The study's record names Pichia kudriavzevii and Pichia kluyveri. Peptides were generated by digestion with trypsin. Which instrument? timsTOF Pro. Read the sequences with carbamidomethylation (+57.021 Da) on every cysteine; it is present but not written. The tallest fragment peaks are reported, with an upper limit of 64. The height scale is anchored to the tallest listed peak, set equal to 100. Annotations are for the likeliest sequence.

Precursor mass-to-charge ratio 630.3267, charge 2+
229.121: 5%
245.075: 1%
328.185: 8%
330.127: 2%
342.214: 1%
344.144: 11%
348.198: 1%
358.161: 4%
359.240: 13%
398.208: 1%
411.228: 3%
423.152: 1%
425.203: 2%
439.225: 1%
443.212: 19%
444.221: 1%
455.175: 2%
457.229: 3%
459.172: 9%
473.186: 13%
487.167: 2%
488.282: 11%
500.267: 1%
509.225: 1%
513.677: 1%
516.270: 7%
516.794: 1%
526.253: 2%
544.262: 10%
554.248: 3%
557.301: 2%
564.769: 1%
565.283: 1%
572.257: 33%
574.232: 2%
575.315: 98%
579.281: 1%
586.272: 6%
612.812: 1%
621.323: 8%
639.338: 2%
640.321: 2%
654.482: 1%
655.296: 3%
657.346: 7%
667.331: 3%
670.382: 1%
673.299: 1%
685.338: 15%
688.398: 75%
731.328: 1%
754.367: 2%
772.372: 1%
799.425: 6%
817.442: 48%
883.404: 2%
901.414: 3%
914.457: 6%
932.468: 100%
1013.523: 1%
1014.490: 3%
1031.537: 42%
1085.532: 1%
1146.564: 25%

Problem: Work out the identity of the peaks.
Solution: y3 at 359.240; y4 at 488.282; y5 at 575.315; y6 at 688.398; y7 at 817.442; y8 at 932.468; y9 at 1031.537; y9 2+ at 516.270; y10 at 1146.564; b2 at 229.121; b3 at 328.185; b4 at 443.212; b5 at 572.257; b6 at 685.338; b7 at 772.372; b8 at 901.414; b9 at 1014.490; b10 at 1085.532; y3-NH3 at 342.214; y5-H2O at 557.301; y6-H2O at 670.382; y7-H2O at 799.425; y8-H2O at 914.457; y9-H2O at 1013.523; b4-H2O at 425.203; b5-H2O at 554.248; b6-H2O at 667.331; b7-H2O at 754.367; b8-H2O at 883.404; a5 at 544.262; a6 at 657.346; parent-H2O 2+ at 621.323; int. DE at 245.075; int. DVD at 330.127; int. VDE at 344.144; int. DEI at 358.161; int. VDEI at 457.229; int. DVDE at 459.172

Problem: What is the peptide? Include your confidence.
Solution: LDVDEISEIAR
Probability: 99%